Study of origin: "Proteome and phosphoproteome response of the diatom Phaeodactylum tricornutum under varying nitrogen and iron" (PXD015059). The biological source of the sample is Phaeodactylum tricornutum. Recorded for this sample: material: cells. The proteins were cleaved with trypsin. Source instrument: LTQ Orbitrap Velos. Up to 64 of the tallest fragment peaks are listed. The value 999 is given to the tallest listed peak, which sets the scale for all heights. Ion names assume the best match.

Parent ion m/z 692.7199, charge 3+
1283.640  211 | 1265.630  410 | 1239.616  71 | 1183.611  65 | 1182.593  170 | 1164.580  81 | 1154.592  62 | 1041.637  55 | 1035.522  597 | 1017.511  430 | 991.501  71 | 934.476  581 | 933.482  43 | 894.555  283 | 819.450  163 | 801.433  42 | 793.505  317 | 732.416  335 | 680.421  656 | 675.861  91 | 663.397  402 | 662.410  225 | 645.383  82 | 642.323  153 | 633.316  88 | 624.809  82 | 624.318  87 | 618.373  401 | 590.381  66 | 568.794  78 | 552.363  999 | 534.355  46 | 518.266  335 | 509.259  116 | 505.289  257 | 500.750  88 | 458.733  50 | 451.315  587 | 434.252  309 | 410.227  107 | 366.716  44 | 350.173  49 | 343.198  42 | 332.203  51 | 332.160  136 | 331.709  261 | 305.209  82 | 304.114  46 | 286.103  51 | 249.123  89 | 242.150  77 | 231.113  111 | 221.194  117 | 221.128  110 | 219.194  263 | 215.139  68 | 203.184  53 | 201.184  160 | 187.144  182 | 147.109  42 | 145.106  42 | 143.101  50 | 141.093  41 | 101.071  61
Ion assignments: 451.315 [y1 +K(itraq8)], 552.363 [y2 +T], 680.421 [y3 +Q], 793.505 [y4 +I], 894.555 [y5 +T], 434.252 [b1 +(itraq8)-E], 505.289 [b2 +A], 618.373 [b3 +L], 732.416 [b4 +N], 819.450 [b5 +S], 934.476 [b6 +D], 1035.522 [b7 +T], 1182.593 [b8 +F], 1283.640 [b9 +T], 534.355 [y2-H2O], 662.410 [y3-H2O], 663.397 [y3-NH3], 331.709 [y3-H2O(2+)], 332.203 [y3-NH3(2+)], 801.433 [b5-H2O], 1017.511 [b7-H2O], 1164.580 [b8-H2O], 1265.630 [b9-H2O], 590.381 [a3], 1154.592 [a8], 187.144 [TI-CO internal], 215.139 [TI internal], 221.128 [TF-CO internal], 231.113 [TF-H2O internal], 242.150 [IQ internal], 249.123 [TF internal], 286.103 [SDT-H2O internal], 304.114 [SDT internal], 343.198 [TIQ internal], 101.071 [immonium Q], 305.209 [intact tag]
Peptide: (itraq8)-EALNSDTFTIQTK(itraq8)
How sure: near certain, 99%
Formula: C77[13C]14H150N22[15N]2O30
Precursor error: +0.9 ppm
Explained intensity: 77%
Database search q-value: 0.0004
Species: Phaeodactylum tricornutum
Order not fixed by the main ion series: none